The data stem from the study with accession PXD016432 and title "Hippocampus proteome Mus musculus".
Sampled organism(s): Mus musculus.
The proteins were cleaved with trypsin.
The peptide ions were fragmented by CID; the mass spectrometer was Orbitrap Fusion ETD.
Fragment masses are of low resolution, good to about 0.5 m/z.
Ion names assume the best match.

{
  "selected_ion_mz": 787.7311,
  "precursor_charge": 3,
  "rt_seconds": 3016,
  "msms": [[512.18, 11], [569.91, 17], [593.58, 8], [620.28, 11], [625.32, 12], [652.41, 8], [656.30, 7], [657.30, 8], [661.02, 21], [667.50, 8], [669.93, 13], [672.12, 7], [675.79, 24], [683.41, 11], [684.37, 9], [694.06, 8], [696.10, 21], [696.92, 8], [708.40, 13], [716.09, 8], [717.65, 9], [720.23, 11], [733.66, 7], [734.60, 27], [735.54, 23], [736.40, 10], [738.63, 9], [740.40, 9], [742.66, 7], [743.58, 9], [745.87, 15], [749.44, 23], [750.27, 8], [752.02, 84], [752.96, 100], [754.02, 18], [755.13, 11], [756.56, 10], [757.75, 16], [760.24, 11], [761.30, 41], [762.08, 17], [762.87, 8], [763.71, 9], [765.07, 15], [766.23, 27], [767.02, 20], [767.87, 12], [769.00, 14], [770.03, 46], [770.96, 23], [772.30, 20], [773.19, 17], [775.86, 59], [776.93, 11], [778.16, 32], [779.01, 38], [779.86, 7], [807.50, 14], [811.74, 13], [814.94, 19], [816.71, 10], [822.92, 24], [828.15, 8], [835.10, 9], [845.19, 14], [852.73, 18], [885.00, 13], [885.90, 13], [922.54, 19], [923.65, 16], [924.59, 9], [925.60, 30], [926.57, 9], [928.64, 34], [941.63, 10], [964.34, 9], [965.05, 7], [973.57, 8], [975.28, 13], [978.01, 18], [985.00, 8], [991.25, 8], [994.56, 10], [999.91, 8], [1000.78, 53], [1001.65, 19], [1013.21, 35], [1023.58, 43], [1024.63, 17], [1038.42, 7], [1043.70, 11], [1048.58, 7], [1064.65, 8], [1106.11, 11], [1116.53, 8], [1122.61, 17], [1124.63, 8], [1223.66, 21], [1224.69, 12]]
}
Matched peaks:
* 593.58 = y5
* 708.40 = y6
* 807.50 = y7
* 922.54 = y8
* 1023.58 = y9
* 1122.61 = y10
* 1223.66 = y11
* 811.74 = y15^2
* 975.28 = y18^2
* 1043.70 = y19^2
* 512.18 = b4
* 625.32 = b5
* 740.40 = b6
* 569.91 = b10^2
* 620.28 = b11^2
* 669.93 = b12^2
* 778.16 = b14^2
* 885.00 = b16^2
* 941.63 = b17^2
* 991.25 = b18^2
* 1064.65 = b19^2
* 925.60 = y17^2 or b8
* 1024.63 = y9 M+1
* 1224.69 = y11 M+1
Leading candidate: DC[+57.0215]HVIDGKNVTVTDVDIVFSK [very strong]
Monoisotopic mass: 2360.1682 Da; Bonds covered: 15 of 20